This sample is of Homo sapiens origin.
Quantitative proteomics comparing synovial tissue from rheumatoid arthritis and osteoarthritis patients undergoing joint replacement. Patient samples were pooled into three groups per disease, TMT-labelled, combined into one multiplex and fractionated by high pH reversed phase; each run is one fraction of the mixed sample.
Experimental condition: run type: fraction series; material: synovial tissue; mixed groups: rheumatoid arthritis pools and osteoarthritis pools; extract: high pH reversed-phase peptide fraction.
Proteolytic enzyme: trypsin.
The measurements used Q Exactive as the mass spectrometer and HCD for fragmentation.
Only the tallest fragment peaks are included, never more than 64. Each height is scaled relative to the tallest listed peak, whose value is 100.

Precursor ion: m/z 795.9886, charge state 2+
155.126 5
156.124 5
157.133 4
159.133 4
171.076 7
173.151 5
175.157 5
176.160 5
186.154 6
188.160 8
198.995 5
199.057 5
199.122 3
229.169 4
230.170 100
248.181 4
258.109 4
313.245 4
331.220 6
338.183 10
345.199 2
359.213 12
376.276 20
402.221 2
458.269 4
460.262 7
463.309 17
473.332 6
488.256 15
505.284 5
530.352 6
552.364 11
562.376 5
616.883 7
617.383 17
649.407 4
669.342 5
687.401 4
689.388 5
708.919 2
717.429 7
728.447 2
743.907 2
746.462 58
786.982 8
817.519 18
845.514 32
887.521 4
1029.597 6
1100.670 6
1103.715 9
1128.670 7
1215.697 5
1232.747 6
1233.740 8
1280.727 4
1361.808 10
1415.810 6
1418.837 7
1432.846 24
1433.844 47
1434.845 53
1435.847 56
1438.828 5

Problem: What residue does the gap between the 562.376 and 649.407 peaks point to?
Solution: The spacing comes out at 87.031. That corresponds to serine (S), residue mass 87.032.

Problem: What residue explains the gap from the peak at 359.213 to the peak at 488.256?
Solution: Measured gap 129.043 versus residue mass 129.043: a match to glutamate (E).

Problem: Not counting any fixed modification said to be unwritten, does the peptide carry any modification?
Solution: Yes, the peptide has a TMT 6/10/11-plex tag on the N-terminus, a TMT 6/10/11-plex tag on K3 and a TMT 6/10/11-plex tag on K8.

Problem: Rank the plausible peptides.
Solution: (+229.16)-EEK(+229.16)PSVSK(+229.16)
Match confidence: very strong

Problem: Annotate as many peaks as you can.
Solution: 230.17 = tag ion | 331.22 = a1 | 359.21 = b1 | 376.28 = y1 | 460.26 = a2 | 463.31 = y2 | 488.26 = b2 | 552.36 = y6^2+ | 562.38 = y3 | 616.88 = y7^2+ | 649.41 = y4 | 728.45 = y5-H2O | 746.46 = y5 | 786.98 = precursor-H2O^2+ | 817.52 = a3 | 845.51 = b3 | 1029.60 = b5 | 1100.67 = a6 | 1103.72 = y6 | 1128.67 = b6 | 1215.70 = b7

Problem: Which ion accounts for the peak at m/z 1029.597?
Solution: The peak at m/z 1029.597 is b5: the first 5 residues (EEKPS), charge 1+.